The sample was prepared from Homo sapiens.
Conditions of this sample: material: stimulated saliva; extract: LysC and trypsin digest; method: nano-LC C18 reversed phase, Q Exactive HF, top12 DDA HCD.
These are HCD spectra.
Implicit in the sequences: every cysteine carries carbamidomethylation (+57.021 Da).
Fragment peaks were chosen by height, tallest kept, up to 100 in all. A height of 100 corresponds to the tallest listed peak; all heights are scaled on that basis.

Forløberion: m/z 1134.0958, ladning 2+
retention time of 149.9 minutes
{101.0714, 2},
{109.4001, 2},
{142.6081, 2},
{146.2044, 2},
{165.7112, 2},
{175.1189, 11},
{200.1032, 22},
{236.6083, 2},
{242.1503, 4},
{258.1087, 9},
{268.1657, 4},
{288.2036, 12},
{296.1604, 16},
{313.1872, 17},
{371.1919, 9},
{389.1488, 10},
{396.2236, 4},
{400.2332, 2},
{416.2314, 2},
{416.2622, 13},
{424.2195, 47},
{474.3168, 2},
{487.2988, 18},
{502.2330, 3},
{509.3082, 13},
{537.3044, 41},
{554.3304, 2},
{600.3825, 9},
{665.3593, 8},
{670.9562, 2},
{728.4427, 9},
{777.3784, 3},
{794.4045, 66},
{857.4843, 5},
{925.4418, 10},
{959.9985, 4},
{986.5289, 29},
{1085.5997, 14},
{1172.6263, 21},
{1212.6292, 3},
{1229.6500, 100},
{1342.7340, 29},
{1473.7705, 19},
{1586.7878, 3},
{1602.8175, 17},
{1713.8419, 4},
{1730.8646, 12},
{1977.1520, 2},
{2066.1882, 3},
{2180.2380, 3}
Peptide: [Gln->pyro-Glu]-QLAQIQEMIGSVEEQLAQLR - firm, 99%
Modified residues: cyclisation to pyroglutamate on the N-terminus
Calculated mass: 2266.1627 Da
Error: +6.3 ppm
Share of listed intensity explained: 94%
From protein: Keratin, type I cytoskeletal 14 (KRT14, P02533)
Residues: 369-388
Peak assignments: y11 1229.65, b7 794.40, b4 424.22, b5 537.30, y8 986.53, y12 1342.73, int. AQ 200.10, y10 1172.63, y13 1473.77, y4 487.30, int. LAQ 313.19, y14 1602.82, b3 296.16, y9 1085.60, a5 509.31, y3 416.26, y2 288.20, y15 1730.86, y1 175.12, int. QEM 389.15, b8 925.44, y5 600.38, int. QE 258.11, y6 728.44, int. IQE 371.19, b6 665.36, y7 857.48, int. QI 242.15, a4 396.22, a3 268.17, y15-NH3 1713.84, y11-NH3 1212.63, int. IQEM 502.23, b7-NH3 777.38, immonium Q 101.07